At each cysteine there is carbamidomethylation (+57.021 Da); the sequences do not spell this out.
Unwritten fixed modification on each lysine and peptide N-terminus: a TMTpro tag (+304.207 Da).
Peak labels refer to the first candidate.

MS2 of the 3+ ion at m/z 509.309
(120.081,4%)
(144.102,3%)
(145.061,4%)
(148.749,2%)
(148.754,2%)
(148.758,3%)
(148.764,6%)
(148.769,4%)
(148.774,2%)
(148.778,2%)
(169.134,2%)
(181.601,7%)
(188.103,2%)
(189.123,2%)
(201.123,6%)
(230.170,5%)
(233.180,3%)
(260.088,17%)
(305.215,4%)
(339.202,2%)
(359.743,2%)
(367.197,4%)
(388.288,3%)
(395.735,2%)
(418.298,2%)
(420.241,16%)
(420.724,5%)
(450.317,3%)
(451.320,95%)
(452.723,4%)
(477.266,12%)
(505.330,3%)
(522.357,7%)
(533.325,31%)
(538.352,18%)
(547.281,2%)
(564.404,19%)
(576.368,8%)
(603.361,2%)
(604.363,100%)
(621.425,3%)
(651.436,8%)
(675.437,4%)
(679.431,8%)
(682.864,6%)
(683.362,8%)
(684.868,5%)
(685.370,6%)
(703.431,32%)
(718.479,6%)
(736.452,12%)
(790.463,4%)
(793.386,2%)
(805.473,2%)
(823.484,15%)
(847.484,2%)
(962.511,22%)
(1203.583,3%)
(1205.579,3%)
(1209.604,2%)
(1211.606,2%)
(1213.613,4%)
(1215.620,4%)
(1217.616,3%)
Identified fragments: b3 at 604.363; y1 at 451.320; b4 at 703.431; b2 at 533.325; b7 at 962.511; y2 at 564.404; internal-SGD at 260.088; b1 at 420.241; y5 at 823.484; y4 at 736.452; a3 at 576.368; y3 at 679.431; a4 at 675.437; b5 at 790.463; internal-SG at 145.061; whole tag at 305.215; a2 at 505.330; b6 at 847.484; y5-H2O at 805.473
Putative IDs:
- DLAVSGDIK (0.99)
PTMs: only the fixed ones | Formula: C55[13C]14H118N12[15N]4O21 | Backbone bonds with an ion: 8 of 8 | Source protein: AHNAK nucleoprotein (Ahnak, E9Q616) | Protein's organism: Mus musculus | Cleavage: one end was not made by the enzyme

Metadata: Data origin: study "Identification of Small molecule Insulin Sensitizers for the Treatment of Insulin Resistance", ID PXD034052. organism=Mus musculus. The sample: multiplex: pooled TMTpro-16plex channels of mixed experimental conditions. The proteins were cleaved with trypsin. Instrument used: Orbitrap Eclipse. Fragmentation used: HCD.